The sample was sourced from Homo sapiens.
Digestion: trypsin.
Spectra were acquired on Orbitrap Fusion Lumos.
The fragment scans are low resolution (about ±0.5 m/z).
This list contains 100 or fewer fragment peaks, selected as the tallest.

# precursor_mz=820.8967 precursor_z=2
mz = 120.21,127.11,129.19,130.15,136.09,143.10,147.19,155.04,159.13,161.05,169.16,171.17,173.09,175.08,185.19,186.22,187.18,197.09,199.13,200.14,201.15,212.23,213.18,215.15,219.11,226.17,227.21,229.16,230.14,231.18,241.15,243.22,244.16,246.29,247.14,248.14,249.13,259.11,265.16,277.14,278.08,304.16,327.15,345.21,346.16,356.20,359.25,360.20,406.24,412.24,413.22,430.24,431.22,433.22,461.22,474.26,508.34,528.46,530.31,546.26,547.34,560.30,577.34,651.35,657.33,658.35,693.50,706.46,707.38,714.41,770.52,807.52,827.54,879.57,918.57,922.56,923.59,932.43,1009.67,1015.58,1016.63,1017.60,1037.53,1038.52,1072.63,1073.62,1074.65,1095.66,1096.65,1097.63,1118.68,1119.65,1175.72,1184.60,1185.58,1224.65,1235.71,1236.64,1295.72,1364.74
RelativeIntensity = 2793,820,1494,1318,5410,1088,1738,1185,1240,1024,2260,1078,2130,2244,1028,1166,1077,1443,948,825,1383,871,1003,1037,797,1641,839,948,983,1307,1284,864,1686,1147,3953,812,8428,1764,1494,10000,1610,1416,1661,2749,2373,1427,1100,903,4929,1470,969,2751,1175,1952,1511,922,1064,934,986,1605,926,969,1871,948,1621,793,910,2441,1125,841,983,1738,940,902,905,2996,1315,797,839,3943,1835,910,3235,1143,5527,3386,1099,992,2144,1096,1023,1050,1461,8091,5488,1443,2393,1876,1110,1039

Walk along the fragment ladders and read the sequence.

Taking the precursor at m/z 820.8967 with its charge of 2+, we get a neutral mass of 1639.779 Da.

y ions read from the C-terminal end; the starting point is water plus a proton (19.018):
y1 147.19: +128.17 = K/Q
y2 246.29: +99.10 = V
y3 359.25: +112.96 = L/I
y4 474.26: +115.01 = D
y5 577.34: +103.08 = C
y6 706.46: +129.12 = E
y8 918.57: +212.11 = a gap that could be D + P, or L/I + V
y9 1015.58: +97.01 = P
y10 1072.63: +57.05 = G
y11 1235.71: +163.08 = Y
y12 1364.74: +129.03 = E
What is left from the last y ion to MH+: 276.05 = a gap that could be E + F, or E + M(+15.99), or L/I + Y

b ions, from the N-terminus, starting at a proton (1.007):
b2 277.14: +276.13 = a gap that could be E + F, or E + M(+15.99), or L/I + Y
b3 406.24: +129.10 = E

Sequence with mass gaps: [276.13]EYGP[212.11]ECDLV(K/Q). Read L as L or I.

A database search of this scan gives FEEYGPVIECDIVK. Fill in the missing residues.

276.13: FE, 276.111 by calculation
212.11: VI, 212.152 by calculation
The whole peptide comes to 1639.780 Da, against 1639.779 measured.

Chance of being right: 99%
Matched peaks: y1-H2O+ 129.19; imm(Y) 136.09; y1+ 147.19; y2+ 246.29; a2+ 249.13; b2-H2O+ 259.11; b2+ 277.14; y3+ 359.25; b3+ 406.24; y4+ 474.26; y9++ 508.34; y5-NH3+ 560.30; y5+ 577.34; y6+ 706.46; y6+ 13C 707.38; y8+ 918.57; y9+ 1015.58; y9+ 13C 1016.63; y10+ 1072.63; y10+ 13C 1073.62; y11+ 1235.71; y11+ 13C 1236.64; y12+ 1364.74